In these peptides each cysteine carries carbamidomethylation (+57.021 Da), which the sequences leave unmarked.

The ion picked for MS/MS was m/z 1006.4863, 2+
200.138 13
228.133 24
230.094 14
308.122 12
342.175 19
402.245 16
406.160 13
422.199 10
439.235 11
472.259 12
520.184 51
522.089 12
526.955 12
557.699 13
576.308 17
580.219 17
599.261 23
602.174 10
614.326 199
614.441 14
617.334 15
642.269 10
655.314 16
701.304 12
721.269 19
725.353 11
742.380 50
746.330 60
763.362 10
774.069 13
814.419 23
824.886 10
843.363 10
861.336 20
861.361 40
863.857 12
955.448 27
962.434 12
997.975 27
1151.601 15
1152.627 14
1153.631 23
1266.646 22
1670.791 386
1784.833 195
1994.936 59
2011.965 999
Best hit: NLNPCFDPQLAQPDNLR (firm)
Modifications: only the fixed ones | Error: -0.1 ppm | Explained intensity: 83% | Bond coverage: 9 of 16 | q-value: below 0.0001 | From protein: Serine/threonine-protein kinase TOR1 (TOR1, P35169) | Location: 655-671 | Residues the ladder does not order: N1-L2, P8-A11, P13-D14, N15-R17
Ions assigned: 2011.965 is precursor; 1670.791 is y14; 614.326 is y5; 1784.833 is y15; 746.330 is b6; 520.184 is int(PCFD); 742.380 is y6; 861.361 is b7; 997.975 is precursor-17^2; 228.133 is b2; 599.261 is b5; 1266.646 is y11; 342.175 is b3; 576.308 is y10^2; 402.245 is y3; 1151.601 is y10; 200.138 is a2; 439.235 is b4; 725.353 is y6-17; 422.199 is b4-17

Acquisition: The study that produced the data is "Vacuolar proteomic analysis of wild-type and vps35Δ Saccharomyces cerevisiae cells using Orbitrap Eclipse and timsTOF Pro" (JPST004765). The sample was taken from Saccharomyces cerevisiae. The sample: strain: BY4741; material: isolated vacuoles; genotype: wild type; time: stationary phase. Peptides were generated by digestion with trypsin.